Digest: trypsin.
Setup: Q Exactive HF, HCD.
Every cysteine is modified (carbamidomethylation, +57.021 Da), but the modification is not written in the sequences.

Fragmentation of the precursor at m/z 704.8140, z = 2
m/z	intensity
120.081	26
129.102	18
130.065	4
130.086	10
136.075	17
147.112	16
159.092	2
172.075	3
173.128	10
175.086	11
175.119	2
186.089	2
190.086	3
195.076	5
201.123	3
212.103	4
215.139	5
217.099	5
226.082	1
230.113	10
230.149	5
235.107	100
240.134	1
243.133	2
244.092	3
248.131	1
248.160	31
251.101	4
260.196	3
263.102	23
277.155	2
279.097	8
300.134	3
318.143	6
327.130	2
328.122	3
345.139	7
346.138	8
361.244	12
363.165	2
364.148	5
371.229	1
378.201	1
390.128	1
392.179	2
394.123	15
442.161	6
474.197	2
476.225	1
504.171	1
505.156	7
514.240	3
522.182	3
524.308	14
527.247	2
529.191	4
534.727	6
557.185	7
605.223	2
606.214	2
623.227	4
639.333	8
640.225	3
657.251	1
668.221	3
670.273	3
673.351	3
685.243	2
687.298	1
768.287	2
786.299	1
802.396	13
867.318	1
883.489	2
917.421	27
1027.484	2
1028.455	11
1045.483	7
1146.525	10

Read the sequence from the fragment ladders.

Charge 2+ and m/z 704.8140 put the neutral mass of the precursor at 1407.613 Da.

y series read C-terminus first; origin at water plus a proton (19.018):
y1 147.112: +128.094 = K
y2 248.160: +101.048 = T
y3 361.244: +113.084 = L/I
y4 524.308: +163.064 = Y
y5 639.333: +115.025 = D
y6 802.396: +163.063 = Y
y7 917.421: +115.025 = D
y8 1045.483: +128.062 = Q
y9 1146.525: +101.042 = T
Between the last y ion and the whole peptide (MH+): 262.10 = a gap (could be D + F, or M + M, in either order)

b ladder, starting at 1.007 for a proton, read from the N-terminus:
b2 263.102: +262.095 = a gap (could be D + F, or M + M, in either order)
b3 364.148: +101.046 = T

What the steps support is [262.095]TQDYDYLTK; they leave the rest open. Leu and Ile weigh the same, so both are written L.

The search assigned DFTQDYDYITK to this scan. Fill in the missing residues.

The gap of 262.095 is DF, calculated 262.095.
The peptide's calculated mass is 1407.619 Da.

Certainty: very strong, 99%
Ion assignments: 147.112 is y1 | 248.160 is y2 | 361.244 is y3 | 524.308 is y4 | 639.333 is y5 | 802.396 is y6 | 917.421 is y7 | 1045.483 is y8 | 1146.525 is y9 | 263.102 is b2 | 364.148 is b3 | 129.102 is y1-H2O | 130.086 is y1-NH3 | 230.149 is y2-H2O | 1028.455 is y8-NH3 | 514.240 is y8-H2O 2+ | 346.138 is b3-H2O | 474.197 is b4-H2O | 867.318 is b7-H2O | 235.107 is a2 | 212.103 is int(TQ-H2O) | 215.139 is int(IT) | 230.113 is int(TQ) | 244.092 is int(QD) | 251.101 is int(DY-CO) | 277.155 is int(YI) | 279.097 is int(DY) | 327.130 is int(TQD-H2O) | 345.139 is int(TQD) | 378.201 is int(YIT) | 392.179 is int(DYI) | 394.123 is int(DYD) | 442.161 is int(YDY) | 522.182 is int(QDYD) | 557.185 is int(DYDY) | 120.081 is F immonium | 136.075 is Y immonium